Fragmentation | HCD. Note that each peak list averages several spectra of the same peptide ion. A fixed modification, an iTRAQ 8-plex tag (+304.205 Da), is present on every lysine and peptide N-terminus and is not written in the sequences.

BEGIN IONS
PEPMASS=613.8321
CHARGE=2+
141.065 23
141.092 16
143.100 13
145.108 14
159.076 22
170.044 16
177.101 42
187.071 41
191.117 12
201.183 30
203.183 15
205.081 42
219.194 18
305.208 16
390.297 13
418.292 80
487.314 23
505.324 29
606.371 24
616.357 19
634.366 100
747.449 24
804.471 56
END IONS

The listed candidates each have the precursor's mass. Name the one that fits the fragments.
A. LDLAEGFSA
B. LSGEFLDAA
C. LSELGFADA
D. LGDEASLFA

(C)
Tally of matched b and y ions: 1 for A, 2 for B, 6 for C and 1 for D.

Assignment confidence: 99%
Fragment assignments: 187.071 [y(2)-H2O], 205.081 [y(2)], 305.208 [cleaved tag], 390.297 [a(1)], 418.292 [b(1)], 487.314 [b(2)-H2O], 505.324 [b(2)], 606.371 [a(3)], 616.357 [b(3)-H2O], 634.366 [b(3)], 747.449 [b(4)], 804.471 [b(5)]